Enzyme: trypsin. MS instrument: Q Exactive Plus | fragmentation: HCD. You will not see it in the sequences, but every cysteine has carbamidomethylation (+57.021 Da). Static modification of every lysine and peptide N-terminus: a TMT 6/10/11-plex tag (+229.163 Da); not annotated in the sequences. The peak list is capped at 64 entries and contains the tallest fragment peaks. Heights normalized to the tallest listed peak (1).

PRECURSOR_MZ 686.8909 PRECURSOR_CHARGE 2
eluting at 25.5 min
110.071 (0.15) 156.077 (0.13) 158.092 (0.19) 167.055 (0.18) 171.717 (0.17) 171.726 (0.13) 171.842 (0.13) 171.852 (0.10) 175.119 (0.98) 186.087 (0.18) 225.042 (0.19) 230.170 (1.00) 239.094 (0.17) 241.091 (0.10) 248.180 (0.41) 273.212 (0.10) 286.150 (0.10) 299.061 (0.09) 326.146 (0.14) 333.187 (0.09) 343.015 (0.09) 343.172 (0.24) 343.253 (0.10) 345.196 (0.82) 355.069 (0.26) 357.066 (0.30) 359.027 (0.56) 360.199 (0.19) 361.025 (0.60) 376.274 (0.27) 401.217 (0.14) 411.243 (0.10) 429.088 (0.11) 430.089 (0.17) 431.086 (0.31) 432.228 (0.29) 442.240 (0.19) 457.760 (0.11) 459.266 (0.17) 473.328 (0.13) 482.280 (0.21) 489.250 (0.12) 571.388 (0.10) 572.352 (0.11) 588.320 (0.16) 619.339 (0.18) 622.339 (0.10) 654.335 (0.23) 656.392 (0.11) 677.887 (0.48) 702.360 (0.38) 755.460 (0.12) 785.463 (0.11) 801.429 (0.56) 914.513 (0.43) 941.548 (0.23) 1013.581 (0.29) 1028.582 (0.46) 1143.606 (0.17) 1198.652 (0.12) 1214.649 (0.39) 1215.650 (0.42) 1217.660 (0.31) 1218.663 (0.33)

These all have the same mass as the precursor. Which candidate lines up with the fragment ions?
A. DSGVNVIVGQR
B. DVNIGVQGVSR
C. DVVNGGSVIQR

Result: A, DSGVNVIVGQR. Matched b and y ions by option: 16 for A, 4 for B and 4 for C.

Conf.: very strong
Peak labels: 158.092: y1-NH3; 175.119: y1; 186.087: int GQ; 230.170: intact tag; 286.150: y2-NH3; 343.172: y3-NH3; 345.196: b1; 360.199: y3; 432.228: b2; 442.240: y4-NH3; 459.266: y4; 489.250: b3; 572.352: y5; 588.320: b4; 677.887: p-H2O 2+; 702.360: b5; 785.463: y7; 801.429: b6; 914.513: b7; 941.548: y9; 1013.581: b8; 1028.582: y10; 1198.652: b10